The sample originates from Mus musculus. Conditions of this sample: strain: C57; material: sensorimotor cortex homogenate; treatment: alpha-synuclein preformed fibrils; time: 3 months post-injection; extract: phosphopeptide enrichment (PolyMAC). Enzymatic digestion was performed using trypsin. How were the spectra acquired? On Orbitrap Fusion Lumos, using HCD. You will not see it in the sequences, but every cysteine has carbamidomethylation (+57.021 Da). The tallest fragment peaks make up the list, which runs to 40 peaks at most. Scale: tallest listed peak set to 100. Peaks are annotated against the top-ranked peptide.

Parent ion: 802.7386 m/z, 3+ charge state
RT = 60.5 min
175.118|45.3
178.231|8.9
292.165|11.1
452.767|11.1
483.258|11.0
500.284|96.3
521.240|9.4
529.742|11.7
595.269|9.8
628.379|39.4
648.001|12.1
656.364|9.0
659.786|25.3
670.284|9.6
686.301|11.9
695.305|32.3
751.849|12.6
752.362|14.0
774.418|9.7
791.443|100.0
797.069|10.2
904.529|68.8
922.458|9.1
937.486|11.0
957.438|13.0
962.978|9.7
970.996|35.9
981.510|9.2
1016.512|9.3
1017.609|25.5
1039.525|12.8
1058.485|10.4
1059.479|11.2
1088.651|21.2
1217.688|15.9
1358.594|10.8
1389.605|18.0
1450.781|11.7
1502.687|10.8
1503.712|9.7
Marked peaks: y1 175.118, YK internal 292.165, y7^2 452.767, y4-NH3 483.258, y4 500.284, b10^2 529.742, b11^2 595.269, y5 628.379, b12^2 659.786, b6 670.284, b13-H2O^2 686.301, b13^2 695.305, b14^2 751.849, y6-NH3 774.418, y6 791.443, precursor-NH3^3 797.069, y7 904.529, y16^2 937.486, b9 957.438, y8 1017.609, b10 1058.485, y9 1088.651, y10 1217.688, b13 1389.605, b14 1502.687
Rank 1: DSKDSHTSVTMEALLYKPIDR
Conf.: confident, 99%
Theoretical neutral mass: 2405.1897 Da
Explained intensity: 78%
Cleavages seen: 12 of 20
From protein: Active breakpoint cluster region-related protein (Abr, Q5SSL4)
Protein's organism: Mus musculus
Observed mass: 2405.194 Da